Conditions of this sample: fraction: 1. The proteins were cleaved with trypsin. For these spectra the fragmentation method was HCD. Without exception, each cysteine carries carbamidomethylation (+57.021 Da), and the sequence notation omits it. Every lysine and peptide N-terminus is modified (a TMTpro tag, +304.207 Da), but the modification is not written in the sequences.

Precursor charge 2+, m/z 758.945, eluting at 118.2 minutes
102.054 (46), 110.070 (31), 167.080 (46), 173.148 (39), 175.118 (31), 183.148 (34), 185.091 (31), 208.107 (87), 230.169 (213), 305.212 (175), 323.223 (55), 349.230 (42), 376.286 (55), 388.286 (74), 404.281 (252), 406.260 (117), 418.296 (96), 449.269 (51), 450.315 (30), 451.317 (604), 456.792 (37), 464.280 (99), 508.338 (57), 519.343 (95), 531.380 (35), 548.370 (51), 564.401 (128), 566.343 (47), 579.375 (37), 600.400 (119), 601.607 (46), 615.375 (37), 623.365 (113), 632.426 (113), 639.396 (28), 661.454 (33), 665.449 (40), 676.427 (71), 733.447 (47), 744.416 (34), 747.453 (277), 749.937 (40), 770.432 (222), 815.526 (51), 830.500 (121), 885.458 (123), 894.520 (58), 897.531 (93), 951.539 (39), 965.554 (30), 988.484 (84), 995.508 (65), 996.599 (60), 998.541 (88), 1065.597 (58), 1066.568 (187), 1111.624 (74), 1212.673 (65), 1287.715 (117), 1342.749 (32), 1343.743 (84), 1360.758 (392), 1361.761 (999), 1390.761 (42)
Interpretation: TLLDFGDK
Conf.: 0.99
Molecular formula: C57[13C]14H115N11[15N]4O20
Bond coverage: 7 of 7
Interpreted peaks:
| m/z | ion |
|---|---|
| 305.212 | cleaved tag |
| 406.260 | b1 |
| 451.317 | y1 |
| 519.343 | b2 |
| 566.343 | y2 |
| 623.365 | y3 |
| 632.426 | b3 |
| 747.453 | b4 |
| 749.937 | precursor-H2O++ |
| 770.432 | y4 |
| 885.458 | y5 |
| 894.520 | b5 |
| 951.539 | b6 |
| 998.541 | y6 |
| 1066.568 | b7 |
| 1111.624 | y7 |